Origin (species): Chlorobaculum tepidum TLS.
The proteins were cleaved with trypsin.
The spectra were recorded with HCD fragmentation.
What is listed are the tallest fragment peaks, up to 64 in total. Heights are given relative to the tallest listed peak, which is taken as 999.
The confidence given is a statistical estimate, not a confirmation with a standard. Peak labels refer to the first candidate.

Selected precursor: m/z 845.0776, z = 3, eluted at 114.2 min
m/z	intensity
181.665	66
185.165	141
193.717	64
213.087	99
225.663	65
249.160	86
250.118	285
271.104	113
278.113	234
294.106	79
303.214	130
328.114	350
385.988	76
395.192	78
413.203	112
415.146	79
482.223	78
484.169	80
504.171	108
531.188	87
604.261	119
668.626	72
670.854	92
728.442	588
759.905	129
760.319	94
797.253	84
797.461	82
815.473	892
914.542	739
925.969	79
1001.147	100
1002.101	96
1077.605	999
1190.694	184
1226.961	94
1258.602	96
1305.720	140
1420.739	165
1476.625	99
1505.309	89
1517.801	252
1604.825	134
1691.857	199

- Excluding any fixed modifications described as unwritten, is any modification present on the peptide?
  No.

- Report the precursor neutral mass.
  The m/z less the proton mass (1.00728), all multiplied by 3, is 2532.211 Da.

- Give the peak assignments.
  303.214 y(2)
728.442 y(6)
815.473 y(7)
914.542 y(8)
1077.605 y(9)
1190.694 y(10)
1305.720 y(11)
1420.739 y(12)
1517.801 y(13)
1604.825 y(14)
1691.857 y(15)
797.461 y(7)-H2O
271.104 b(3)-H2O
213.087 internal PD
250.118 internal NY-CO
278.113 internal NY
328.114 internal PDD
415.146 internal SPDD
604.261 internal PDDIY

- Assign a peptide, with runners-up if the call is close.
  SSNYNYLSSPDDIYVSPSQIKR (very strong, 99%)

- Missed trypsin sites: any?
  Yes; the enzyme missed 1, after K21.

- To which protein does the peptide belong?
  Transcription termination factor Rho (rho, Q8KFQ8), residues 81 to 102.

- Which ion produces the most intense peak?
  m/z: 1077.605 | Ion: y(9) | Description: the last 9 residues (YVSPSQIKR), charge 1+

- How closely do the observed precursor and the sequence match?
  theoretical_mz=845.0784; error=-0.9 ppm.